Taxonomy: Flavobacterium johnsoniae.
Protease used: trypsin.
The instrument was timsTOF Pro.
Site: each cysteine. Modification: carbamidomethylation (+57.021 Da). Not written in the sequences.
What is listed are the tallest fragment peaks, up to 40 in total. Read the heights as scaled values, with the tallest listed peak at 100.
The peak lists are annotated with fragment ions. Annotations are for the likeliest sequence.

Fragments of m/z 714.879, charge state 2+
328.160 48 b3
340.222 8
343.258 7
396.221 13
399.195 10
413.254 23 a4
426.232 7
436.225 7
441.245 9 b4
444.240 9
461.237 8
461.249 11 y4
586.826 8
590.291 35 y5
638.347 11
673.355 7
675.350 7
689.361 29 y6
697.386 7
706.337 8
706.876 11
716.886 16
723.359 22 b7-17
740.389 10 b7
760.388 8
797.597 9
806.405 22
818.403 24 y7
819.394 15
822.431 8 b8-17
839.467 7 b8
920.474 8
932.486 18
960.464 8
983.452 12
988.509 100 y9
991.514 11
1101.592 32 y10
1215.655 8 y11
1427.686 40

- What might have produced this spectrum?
  VNNIGLEVETNAR
Confidence in the match: very high, 99%

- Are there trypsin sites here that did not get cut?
  Missed cleavages: none.